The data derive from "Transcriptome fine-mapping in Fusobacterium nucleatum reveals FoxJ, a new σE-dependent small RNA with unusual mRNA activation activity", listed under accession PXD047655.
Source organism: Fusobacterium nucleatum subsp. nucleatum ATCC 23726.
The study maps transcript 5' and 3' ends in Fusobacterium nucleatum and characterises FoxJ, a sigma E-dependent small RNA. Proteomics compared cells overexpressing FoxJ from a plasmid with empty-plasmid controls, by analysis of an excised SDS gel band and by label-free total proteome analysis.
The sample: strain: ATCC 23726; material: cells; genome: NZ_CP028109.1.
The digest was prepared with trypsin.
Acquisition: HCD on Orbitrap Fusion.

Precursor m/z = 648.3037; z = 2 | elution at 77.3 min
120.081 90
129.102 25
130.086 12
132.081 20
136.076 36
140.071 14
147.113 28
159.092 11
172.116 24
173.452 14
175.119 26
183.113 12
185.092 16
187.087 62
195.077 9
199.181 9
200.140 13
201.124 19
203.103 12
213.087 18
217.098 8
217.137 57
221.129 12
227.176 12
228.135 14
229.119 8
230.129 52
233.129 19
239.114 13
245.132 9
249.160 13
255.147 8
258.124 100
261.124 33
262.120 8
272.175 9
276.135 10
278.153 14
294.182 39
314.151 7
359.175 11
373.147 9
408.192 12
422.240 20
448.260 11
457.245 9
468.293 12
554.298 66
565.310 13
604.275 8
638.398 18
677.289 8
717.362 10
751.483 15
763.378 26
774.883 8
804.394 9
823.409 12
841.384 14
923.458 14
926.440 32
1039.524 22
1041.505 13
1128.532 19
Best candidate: ETFNSYPYFK, 99%
PTMs: none
Precursor mass error: +4.5 ppm
Explained intensity: 28%
Backbone bonds with an ion: 6 of 9
Neutral mass: 1294.593 Da
Interpreted peaks:
120.081 90 imm. F
129.102 25 y_1-H2O
130.086 12 y_1-NH3
132.081 20 ?
136.076 36 imm. Y
140.071 14 ?
147.113 28 y_1
159.092 11 ?
172.116 24 ?
173.452 14 ?
175.119 26 ?
183.113 12 ?
185.092 16 ?
187.087 62 ?
195.077 9 ?
199.181 9 ?
200.140 13 ?
201.124 19 ?
203.103 12 a_2
213.087 18 b_2-H2O
217.098 8 ?
217.137 57 ?
221.129 12 ?
227.176 12 ?
228.135 14 ?
229.119 8 ?
230.129 52 ?
233.129 19 ?
239.114 13 ?
245.132 9 ?
249.160 13 ?
255.147 8 ?
258.124 100 ?
261.124 33 ?
262.120 8 ?
272.175 9 ?
276.135 10 ?
278.153 14 ?
294.182 39 y_2
314.151 7 ?
359.175 11 ?
373.147 9 ?
408.192 12 internal PYF
422.240 20 ?
448.260 11 ?
457.245 9 y_3
468.293 12 ?
554.298 66 y_4
565.310 13 ?
604.275 8 ?
638.398 18 ?
677.289 8 ?
717.362 10 y_5
751.483 15 ?
763.378 26 ?
774.883 8 ?
804.394 9 y_6
823.409 12 ?
841.384 14 ?
923.458 14 ?
926.440 32 ?
1039.524 22 ?
1041.505 13 ?
1128.532 19 ?
Probably co-isolated: AWIYSNNGIMK, charge 2, m/z 648.82; its peaks: b_2 258.124, y_2 278.153, y_4 448.260, y_7 763.378, y_8 926.440, y_9 1039.524